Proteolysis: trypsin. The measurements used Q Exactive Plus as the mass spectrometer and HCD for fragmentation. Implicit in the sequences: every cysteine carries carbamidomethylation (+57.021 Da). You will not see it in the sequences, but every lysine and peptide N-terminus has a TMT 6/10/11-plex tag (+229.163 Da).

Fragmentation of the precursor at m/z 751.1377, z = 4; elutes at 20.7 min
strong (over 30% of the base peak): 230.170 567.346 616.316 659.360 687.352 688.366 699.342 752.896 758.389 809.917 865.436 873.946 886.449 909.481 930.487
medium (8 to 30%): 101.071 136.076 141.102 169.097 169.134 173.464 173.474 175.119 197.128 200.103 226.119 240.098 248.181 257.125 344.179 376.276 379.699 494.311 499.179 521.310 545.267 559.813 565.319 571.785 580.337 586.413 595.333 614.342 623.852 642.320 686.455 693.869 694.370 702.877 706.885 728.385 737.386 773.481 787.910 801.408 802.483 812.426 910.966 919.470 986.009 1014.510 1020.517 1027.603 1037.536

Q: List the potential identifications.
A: EEQAAQQQLQNEESGDTLSPGKR
Confidence: 0.99

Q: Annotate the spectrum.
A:
758.389,b5
687.352,b4
809.917,y13²⁺
886.449,b6
865.436,y14-NH3²⁺
659.360,a4
230.170,tag ion
930.487,y15²⁺
873.946,y14²⁺
616.316,b3
752.896,y12²⁺
494.311,y7²⁺
175.119,y1
623.852,y10²⁺
1014.510,b7
257.125,internal QQ
580.337,y9²⁺
986.009,y16-NH3²⁺
200.103,internal QA
101.071,Q immonium
686.455,y4
801.408,y13-NH3²⁺
773.481,y5

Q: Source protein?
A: Protein YOP1 (CTHT_0044680, G0S961, Chaetomium thermophilum), residues 259 to 281.

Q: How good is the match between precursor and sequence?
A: Taking 751.1361 as the calculated m/z, the error equals +2.1 ppm.

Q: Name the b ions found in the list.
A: b3, b4, b5, b6 and b7.

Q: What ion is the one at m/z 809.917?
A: It is y13²⁺ at m/z 809.917: the last 13 residues (NEESGDTLSPGKR), charge 2+.